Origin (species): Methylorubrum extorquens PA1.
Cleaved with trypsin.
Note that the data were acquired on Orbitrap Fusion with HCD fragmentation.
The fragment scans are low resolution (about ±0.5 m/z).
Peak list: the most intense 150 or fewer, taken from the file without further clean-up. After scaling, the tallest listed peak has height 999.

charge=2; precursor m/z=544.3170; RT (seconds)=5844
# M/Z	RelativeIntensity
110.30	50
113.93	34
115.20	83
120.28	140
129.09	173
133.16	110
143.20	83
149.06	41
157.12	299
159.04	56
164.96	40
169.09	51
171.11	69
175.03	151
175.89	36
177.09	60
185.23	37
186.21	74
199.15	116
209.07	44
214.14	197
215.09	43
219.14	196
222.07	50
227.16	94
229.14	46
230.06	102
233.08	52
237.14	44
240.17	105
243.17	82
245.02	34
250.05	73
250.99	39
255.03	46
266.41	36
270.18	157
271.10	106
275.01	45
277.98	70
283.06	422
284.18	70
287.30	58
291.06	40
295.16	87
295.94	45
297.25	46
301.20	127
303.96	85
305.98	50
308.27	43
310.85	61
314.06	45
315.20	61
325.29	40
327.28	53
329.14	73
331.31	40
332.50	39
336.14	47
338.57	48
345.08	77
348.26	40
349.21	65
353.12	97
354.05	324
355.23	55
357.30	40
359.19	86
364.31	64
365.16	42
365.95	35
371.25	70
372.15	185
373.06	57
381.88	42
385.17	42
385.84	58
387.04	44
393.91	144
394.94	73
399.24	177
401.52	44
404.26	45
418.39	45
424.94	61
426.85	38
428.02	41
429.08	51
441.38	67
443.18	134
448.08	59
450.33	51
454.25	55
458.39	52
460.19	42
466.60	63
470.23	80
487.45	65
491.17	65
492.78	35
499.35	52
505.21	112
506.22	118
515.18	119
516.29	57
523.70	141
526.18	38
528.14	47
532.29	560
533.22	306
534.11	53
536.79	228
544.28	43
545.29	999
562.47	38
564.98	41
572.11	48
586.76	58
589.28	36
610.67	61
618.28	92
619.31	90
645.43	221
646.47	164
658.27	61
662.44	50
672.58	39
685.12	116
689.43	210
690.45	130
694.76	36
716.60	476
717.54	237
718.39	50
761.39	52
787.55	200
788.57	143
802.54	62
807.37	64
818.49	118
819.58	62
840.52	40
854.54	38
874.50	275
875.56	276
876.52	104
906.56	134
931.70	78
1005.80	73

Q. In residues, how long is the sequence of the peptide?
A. Residue count: 10.

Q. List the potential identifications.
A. (carb)-AVSAALPFIR
Posterior probability: 0.90

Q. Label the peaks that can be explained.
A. 175.03 is y1, 532.29 is y4, 645.43 is y5, 716.60 is y6, 787.55 is y7, 874.50 is y8, 115.20 is b1, 214.14 is b2, 301.20 is b3, 372.15 is b4, 443.18 is b5, 157.12 is y1-H2O, 270.18 is y2-H2O, 283.06 is b3-H2O, 186.21 is a2, 373.06 is b4 iso1, 717.54 is y6 iso1

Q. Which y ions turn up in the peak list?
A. y1, y4, y5, y6, y7 and y8.

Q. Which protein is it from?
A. UspA domain-containing protein (TK0001_4715, A0A2N9AVN2), residues 167 to 176; the same sequence is also encoded elsewhere (other genes: 1).

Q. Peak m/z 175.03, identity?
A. m/z 175.03 corresponds to y1, i.e. the last residue (R), charge 1+.